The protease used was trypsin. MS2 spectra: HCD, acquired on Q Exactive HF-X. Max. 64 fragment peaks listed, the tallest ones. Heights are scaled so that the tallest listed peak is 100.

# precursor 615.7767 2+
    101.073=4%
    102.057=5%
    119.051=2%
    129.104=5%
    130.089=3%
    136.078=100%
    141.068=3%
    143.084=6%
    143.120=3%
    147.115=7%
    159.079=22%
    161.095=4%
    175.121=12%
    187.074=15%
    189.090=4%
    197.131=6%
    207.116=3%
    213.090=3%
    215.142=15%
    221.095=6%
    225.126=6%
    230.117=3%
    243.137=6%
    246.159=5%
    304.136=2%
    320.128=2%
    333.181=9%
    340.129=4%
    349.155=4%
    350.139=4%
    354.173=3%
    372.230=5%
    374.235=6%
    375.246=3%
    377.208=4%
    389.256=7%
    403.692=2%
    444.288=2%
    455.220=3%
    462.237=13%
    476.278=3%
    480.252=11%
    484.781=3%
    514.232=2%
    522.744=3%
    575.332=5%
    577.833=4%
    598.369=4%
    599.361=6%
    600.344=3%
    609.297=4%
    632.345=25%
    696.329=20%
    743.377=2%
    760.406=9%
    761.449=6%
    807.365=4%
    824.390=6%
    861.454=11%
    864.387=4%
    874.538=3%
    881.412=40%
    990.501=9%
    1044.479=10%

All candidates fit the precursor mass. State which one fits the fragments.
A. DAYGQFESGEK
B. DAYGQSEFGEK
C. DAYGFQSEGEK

B
Matched fragment ions of the b and y series: 9 for A, 11 for B and 8 for C.

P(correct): 99%
Peak identities:
101.073 imm. Q
102.057 imm. E
129.104 y1-H2O
130.089 y1-NH3
136.078 imm. Y
147.115 y1
159.079 a2
187.074 b2
221.095 YG internal
333.181 y3
349.155 YGQ internal
350.139 b3
403.692 y7-H2O 2+
462.237 y4-H2O
480.252 y4
514.232 y9-NH3 2+
522.744 y9 2+
609.297 y5
696.329 y6
807.365 y7-NH3
824.390 y7
864.387 y8-NH3
881.412 y8
1044.479 y9